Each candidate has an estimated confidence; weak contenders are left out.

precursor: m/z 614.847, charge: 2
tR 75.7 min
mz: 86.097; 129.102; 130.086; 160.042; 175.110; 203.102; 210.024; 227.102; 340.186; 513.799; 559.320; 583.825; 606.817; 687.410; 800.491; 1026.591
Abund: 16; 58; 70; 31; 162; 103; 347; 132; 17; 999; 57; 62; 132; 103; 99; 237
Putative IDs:
- TTPEIKVEGVR (prob. 90%)
PTMs: none | Chemical formula: C53H93N15O18 | Calculated mass: 1227.6823 Da | Matched intensity: 73% | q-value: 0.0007 | Protein: L-threonine dehydratase (ilvA-II, Q88CN1) | Protein positions: 101-111 | Taxon: Pseudomonas putida | Order not fixed by the main ion series: P3-E4, V7-R11
Ion assignments:
559.320  y5
687.410  y6
800.491  y7
1026.591  y9
513.799  y9²⁺
203.102  b2
175.110  a2
227.102  internal-PE
340.186  internal-PEI
86.097  imm(L/I)

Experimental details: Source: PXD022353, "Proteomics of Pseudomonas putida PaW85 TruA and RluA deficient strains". Sample origin: Pseudomonas putida KT2440. Conditions of this sample: strain: PaW85 (KT2440 isogenic); material: whole cells; genotype: rluA deletion; medium: M9 glucose + casamino acids; time: mid-log phase. Cleavage enzyme: trypsin. Measured on LTQ Orbitrap XL.